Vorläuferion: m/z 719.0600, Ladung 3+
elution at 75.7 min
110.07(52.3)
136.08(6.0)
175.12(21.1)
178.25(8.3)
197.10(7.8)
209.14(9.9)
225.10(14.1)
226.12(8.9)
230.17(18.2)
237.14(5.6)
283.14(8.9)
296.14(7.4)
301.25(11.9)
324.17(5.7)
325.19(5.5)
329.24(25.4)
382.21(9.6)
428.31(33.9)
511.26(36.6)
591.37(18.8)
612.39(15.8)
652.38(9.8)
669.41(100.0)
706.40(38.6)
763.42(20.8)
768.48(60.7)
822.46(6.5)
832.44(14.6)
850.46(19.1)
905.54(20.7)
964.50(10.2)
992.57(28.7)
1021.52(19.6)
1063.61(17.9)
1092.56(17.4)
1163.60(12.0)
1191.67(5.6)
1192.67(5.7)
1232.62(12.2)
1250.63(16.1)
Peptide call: (tmt)-VVYDGSNGAASHVGPQVLR
Est. probability: 0.99
Alternative assignments: none
Mods: a TMT 6/10/11-plex tag on the N-terminus; Backbone bonds with an ion: 15 of 18; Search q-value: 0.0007
Peak identities: y6+ 669.41 | y7+ 768.48 | H immonium 110.07 | b4+ 706.40 | b2+ 428.31 | y9+ 992.57 | b1+ 329.24 | y1+ 175.12 | b5+ 763.42 | y8+ 905.54 | b8+ 1021.52 | b6+ 850.46 | b3+ 591.37 | tag ion 230.17 | y10+ 1063.61 | b9+ 1092.56 | b11+ 1250.63 | y5+ 612.39 | b6-H2O+ 832.44 | internal SH 225.10 | b11-H2O+ 1232.62 | b10+ 1163.60 | a1+ 301.25 | b7+ 964.50 | internal HV-CO 209.14 | y6-NH3+ 652.38 | internal VGPQ 382.21 | internal GPQ 283.14 | internal PQ 226.12 | internal SH-CO 197.10 | internal ASH 296.14 | a6+ 822.46 | Y immonium 136.08 | internal SHV 324.17 | y12+ iso1 1192.67 | internal HV 237.14 | y12+ 1191.67 | internal PQV 325.19

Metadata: Organism of origin: Desulfitobacterium hafniense DCB-2. Sample conditions: strain: DCB-2; material: cells; extract: OFF-Gel peptide fraction; fraction: 10. Proteolysis was carried out with trypsin. The spectra come from Orbitrap Fusion Lumos, and fragmentation was by HCD.